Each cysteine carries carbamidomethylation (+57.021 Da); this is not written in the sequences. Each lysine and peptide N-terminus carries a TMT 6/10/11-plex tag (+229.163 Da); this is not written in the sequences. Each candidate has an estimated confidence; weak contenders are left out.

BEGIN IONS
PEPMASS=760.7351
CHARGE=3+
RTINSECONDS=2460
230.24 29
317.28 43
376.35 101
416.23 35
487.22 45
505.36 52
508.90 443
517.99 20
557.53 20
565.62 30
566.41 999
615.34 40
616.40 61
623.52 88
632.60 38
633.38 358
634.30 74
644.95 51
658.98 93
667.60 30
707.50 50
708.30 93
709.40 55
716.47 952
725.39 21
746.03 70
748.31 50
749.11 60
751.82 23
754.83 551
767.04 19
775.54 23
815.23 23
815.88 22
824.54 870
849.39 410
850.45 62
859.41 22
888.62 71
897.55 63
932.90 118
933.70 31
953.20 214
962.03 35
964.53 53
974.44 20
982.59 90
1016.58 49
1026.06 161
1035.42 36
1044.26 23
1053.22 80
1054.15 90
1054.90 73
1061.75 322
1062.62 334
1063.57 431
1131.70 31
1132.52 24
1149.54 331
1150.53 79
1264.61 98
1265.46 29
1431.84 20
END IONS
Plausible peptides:
1) SVAGKDDNADTDQEK (confidence 99%)
PTMs: only the fixed ones
Formula: C86[13C]12H161N22[15N]3O36
Calculated mass: 2279.1850 Da
Precursor error: -0.7 ppm
Cleavages seen: 12 of 14
From protein: Kinesin-like protein KIF21A (Kif21a, Q9QXL2)
Position in protein: 571-585
Species: Mus musculus
Order not shown by the fragments: G4-D6
Annotated peaks:
- b7(2+), 566.41
- b10(2+), 716.47
- b12(2+), 824.54
- prec-18(3+), 754.83
- b6(2+), 508.90
- y5, 849.39
- y3, 633.38
- y8, 1149.54
- b14(2+), 953.20
- y13(2+), 932.90
- y1, 376.35
- y9, 1264.61
- b9(2+), 658.98
- y14(2+), 982.59
- b8(2+), 623.52
- y8 isotope, 1150.53
- y3 isotope, 634.30
- y12(2+), 897.55
- y5 isotope, 850.45
- y3-17, 616.40
- y6, 964.53
- y2, 505.36
- b10-18(2+), 707.50
- y4, 748.31
- b6, 1016.58
- y3-18, 615.34
- y7, 1035.42
- b2, 416.23
- b7, 1131.70
- y9 isotope, 1265.46
- b10, 1431.84

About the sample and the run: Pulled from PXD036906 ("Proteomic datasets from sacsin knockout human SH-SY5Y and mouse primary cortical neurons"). Organism: Mus musculus. Digestion was done with trypsin. Fragmentation mode: CID. MS2 resolution: low (0.5 m/z tolerance).